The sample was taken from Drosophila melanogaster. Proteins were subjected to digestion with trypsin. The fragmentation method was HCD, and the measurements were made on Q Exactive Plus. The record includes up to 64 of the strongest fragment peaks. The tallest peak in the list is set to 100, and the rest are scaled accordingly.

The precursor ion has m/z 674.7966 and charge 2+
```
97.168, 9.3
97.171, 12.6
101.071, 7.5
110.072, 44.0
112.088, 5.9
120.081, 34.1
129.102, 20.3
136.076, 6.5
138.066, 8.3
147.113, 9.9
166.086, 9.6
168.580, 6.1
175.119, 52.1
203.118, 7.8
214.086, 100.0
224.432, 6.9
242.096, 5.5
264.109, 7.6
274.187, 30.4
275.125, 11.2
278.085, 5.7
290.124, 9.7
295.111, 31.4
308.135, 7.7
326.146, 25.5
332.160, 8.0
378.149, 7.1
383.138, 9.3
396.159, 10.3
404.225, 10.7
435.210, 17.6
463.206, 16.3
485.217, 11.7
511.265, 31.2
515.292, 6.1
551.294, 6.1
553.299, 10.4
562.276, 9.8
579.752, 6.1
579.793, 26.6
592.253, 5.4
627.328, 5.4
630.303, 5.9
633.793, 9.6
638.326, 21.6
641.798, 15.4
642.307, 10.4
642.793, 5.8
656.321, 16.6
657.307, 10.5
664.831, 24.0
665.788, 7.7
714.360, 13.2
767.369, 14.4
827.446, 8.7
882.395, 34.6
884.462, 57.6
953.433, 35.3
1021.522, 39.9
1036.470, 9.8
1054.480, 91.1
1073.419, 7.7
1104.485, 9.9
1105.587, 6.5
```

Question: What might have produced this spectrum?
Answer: {"FM[Oxidation]TADESFTQR": 0.99}

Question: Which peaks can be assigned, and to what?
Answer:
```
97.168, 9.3 [unassigned]
97.171, 12.6 [unassigned]
101.071, 7.5 [immonium Q]
110.072, 44.0 [unassigned]
112.088, 5.9 [immonium R-NH3]
120.081, 34.1 [immonium F]
129.102, 20.3 [unassigned]
136.076, 6.5 [unassigned]
138.066, 8.3 [unassigned]
147.113, 9.9 [unassigned]
166.086, 9.6 [unassigned]
168.580, 6.1 [unassigned]
175.119, 52.1 [y_1]
203.118, 7.8 [unassigned]
214.086, 100.0 [unassigned]
224.432, 6.9 [unassigned]
242.096, 5.5 [unassigned]
264.109, 7.6 [unassigned]
274.187, 30.4 [unassigned]
275.125, 11.2 [unassigned]
278.085, 5.7 [unassigned]
290.124, 9.7 [unassigned]
295.111, 31.4 [b_2]
308.135, 7.7 [unassigned]
326.146, 25.5 [unassigned]
332.160, 8.0 [b_3-CH4SO]
378.149, 7.1 [b_3-H2O]
383.138, 9.3 [unassigned]
396.159, 10.3 [b_3]
404.225, 10.7 [y_3]
435.210, 17.6 [unassigned]
463.206, 16.3 [unassigned]
485.217, 11.7 [unassigned]
511.265, 31.2 [unassigned]
515.292, 6.1 [unassigned]
551.294, 6.1 [y_4]
553.299, 10.4 [unassigned]
562.276, 9.8 [unassigned]
579.752, 6.1 [unassigned]
579.793, 26.6 [unassigned]
592.253, 5.4 [y_10-H2O++]
627.328, 5.4 [unassigned]
630.303, 5.9 [unassigned]
633.793, 9.6 [unassigned]
638.326, 21.6 [y_5]
641.798, 15.4 [unassigned]
642.307, 10.4 [unassigned]
642.793, 5.8 [precursor-CH4SO++]
656.321, 16.6 [unassigned]
657.307, 10.5 [unassigned]
664.831, 24.0 [unassigned]
665.788, 7.7 [precursor-H2O++]
714.360, 13.2 [unassigned]
767.369, 14.4 [y_6]
827.446, 8.7 [unassigned]
882.395, 34.6 [y_7]
884.462, 57.6 [unassigned]
953.433, 35.3 [y_8]
1021.522, 39.9 [unassigned]
1036.470, 9.8 [y_9-H2O]
1054.480, 91.1 [y_9]
1073.419, 7.7 [unassigned]
1104.485, 9.9 [unassigned]
1105.587, 6.5 [unassigned]
```